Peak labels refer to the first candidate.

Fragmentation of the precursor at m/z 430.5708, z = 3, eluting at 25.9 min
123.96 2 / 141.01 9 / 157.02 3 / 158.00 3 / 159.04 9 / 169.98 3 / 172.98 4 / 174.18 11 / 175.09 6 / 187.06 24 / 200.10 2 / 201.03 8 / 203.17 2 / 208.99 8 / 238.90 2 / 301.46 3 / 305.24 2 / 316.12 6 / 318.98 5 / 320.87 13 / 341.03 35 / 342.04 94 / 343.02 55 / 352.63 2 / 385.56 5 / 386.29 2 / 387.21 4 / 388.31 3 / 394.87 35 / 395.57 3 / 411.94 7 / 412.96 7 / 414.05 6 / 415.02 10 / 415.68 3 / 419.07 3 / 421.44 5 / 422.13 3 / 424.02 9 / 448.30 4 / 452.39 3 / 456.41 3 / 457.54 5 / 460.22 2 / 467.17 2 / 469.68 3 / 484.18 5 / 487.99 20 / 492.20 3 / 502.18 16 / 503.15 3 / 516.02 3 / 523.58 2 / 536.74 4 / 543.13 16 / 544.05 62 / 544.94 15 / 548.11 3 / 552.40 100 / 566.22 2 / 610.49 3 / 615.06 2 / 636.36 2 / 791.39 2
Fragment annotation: 174.18 y3 2+; 448.30 y4; 394.87 y7 2+; 452.39 y8 2+; 487.99 y9 2+; 552.40 y10 2+; 187.06 b2; 316.12 b3; 387.21 b4; 502.18 b5; 484.18 b5-H2O; 159.04 a2; 503.15 b5 iso1
Proposed sequence: GEEADIKVTVTK
Conf.: almost certain, 99%
Monoisotopic mass: 1288.6874 Da; Error: +2.4 ppm; Matched intensity: 34%

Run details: The sample is from Cutibacterium granulosum DSM 20700. Proteolysis was carried out with trypsin. How were the spectra acquired? On Orbitrap Fusion Lumos, using CID. The fragment scans are low resolution (about ±0.5 m/z).